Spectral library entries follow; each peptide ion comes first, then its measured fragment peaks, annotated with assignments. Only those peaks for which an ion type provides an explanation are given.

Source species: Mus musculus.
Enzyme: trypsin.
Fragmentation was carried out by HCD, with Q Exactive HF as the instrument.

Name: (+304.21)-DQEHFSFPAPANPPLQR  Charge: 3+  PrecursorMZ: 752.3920
-----
1441.76  56 [y13]
1294.69  227 [y12]
1207.66  124 [y11]
1195.58  21 [b7]
1177.56  19 [b7-H2O]
1167.58  30 [a7]
1060.59  999 [y10]
1048.51  45 [b6]
1043.57  32 [y10-NH3]
1030.50  44 [b6-H2O]
1020.51  19 [a6]
963.54  159 [y9]
961.47  53 [b5]
933.48  33 [a5]
892.50  590 [y8]
875.48  54 [y8-NH3]
814.41  197 [b4]
795.45  95 [y7]
786.41  71 [a4]
724.41  149 [y6]
707.39  67 [y6-NH3]
682.34  18 [b9^2]
677.35  831 [b3]
659.33  16 [b3-H2O]
649.35  107 [a3]
646.82  25 [b8^2]
610.37  450 [y5]
598.29  71 [b7^2]
593.34  235 [y5-NH3]
589.29  130 [b7-H2O^2]
548.30  148 [b2]
524.76  334 [b6^2]
520.31  26 [a2]
515.75  574 [b6-H2O^2]
513.32  67 [y4]
496.29  30 [y4-NH3]
481.24  241 [b5^2]
472.23  21 [b5-H2O^2]
451.23  28 [PAPAN internal]
446.75  65 [y8^2]
436.26  58 [PPLQ internal]
420.24  179 [b1]
407.71  897 [b4^2]
398.70  46 [b4-H2O^2]
380.19  18 [PANP internal]
372.17  17 [HFS internal]
354.16  29 [HFS-H2O internal]
337.19  22 [PAPA internal]
308.20  27 [PPL internal]
305.69  37 [y5^2]
305.21  40 [whole tag]
303.18  18 [y2]
285.14  44 [HF internal]
283.14  126 [PAN internal]
267.11  19 [EH internal]
257.14  26 [HF-CO internal]
245.13  20 [FP internal]
235.11  27 [FS internal]
175.12  102 [y1]
169.10  122 [PA internal]
141.10  87 [PA-CO internal]
120.08  168 [F immonium]
110.07  716 [H immonium]
102.06  22 [E immonium]
-----
Conf.: 99%

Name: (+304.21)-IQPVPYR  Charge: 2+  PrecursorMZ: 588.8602
-----
759.42  169 [y6]
742.48  273 [b4]
742.39  149 [y6-NH3]
714.49  152 [a4]
643.41  77 [b3]
631.36  435 [y5]
614.33  146 [y5-NH3]
546.36  944 [b2]
534.31  32 [y4]
518.36  53 [a2]
517.28  52 [y4-NH3]
435.24  482 [y3]
418.30  555 [b1]
418.21  999 [y3-NH3]
417.23  31 [y3-H2O]
390.30  230 [a1]
338.18  41 [y2]
325.19  170 [QPV internal]
321.16  190 [y2-NH3]
305.21  399 [whole tag]
175.12  930 [y1]
158.09  165 [y1-NH3]
157.11  35 [y1-H2O]
136.08  106 [Y immonium]
112.09  116 [R-NH3 immonium]
101.07  133 [Q immonium]
-----
Conf.: 99%

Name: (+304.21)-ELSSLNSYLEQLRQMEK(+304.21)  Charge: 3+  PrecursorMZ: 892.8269
-----
1842.97  88 [y12]
1728.93  38 [y11]
1641.90  92 [y10]
1478.84  36 [y9]
1440.77  81 [b10]
1365.75  80 [y8]
1236.71  81 [y7]
1122.11  134 [y16^2]
1113.58  45 [b16^2]
1108.65  45 [y6]
1065.56  154 [y15^2]
1035.57  91 [b7]
978.54  147 [y13^2]
948.54  127 [b6]
886.82  38 [prec-H2O^3]
864.97  35 [y11^2]
839.46  110 [y4]
834.49  113 [b5]
821.45  77 [y10^2]
721.41  165 [b4]
711.41  38 [y3]
703.40  48 [b4-H2O]
634.37  139 [b3]
618.86  135 [y7^2]
580.37  217 [y2]
547.34  216 [b2]
519.35  36 [a2]
451.32  999 [y1]
434.26  417 [b1]
406.26  131 [a1]
305.21  442 [whole tag]
136.08  273 [Y immonium]
102.06  87 [E immonium]
101.07  38 [Q immonium]
-----
Conf.: 99%